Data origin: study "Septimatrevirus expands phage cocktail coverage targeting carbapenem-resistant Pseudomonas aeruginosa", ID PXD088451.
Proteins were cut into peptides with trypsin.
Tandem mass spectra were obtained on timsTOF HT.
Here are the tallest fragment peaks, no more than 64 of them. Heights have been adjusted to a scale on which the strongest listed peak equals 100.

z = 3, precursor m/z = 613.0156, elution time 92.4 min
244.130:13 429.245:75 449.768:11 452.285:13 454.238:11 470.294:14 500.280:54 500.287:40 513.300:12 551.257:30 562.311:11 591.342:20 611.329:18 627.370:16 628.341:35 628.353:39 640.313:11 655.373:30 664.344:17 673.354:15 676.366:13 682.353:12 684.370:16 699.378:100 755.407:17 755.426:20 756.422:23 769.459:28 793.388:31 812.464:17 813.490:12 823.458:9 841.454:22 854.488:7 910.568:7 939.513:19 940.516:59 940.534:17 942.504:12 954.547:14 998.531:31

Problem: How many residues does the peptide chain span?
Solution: It contains 18 residues.

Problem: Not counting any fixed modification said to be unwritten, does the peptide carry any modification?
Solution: Negative.

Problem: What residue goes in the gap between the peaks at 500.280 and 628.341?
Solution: That is a gap of 128.061, so it matches glutamine (Q) (residue mass 128.059).

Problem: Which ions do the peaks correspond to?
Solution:
m/z 429.245: y4
m/z 500.280: y5
m/z 628.341: y6
m/z 699.378: y7
m/z 812.464: y8
m/z 940.516: y10
m/z 591.342: y12++
m/z 684.370: y13++
m/z 470.294: b5
m/z 769.459: b7
m/z 954.547: b9
m/z 682.353: y7-NH3
m/z 452.285: b5-H2O

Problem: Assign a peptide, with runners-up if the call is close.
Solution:
1. ALALTWLQGALAQAPQGK: 99%

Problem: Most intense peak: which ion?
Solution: The peak at m/z 699.378 comes from y7, that is, the last 7 residues (AQAPQGK), charge 1+.

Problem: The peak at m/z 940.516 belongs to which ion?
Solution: That peak, m/z 940.516, is y10: the last 10 residues (GALAQAPQGK), charge 1+.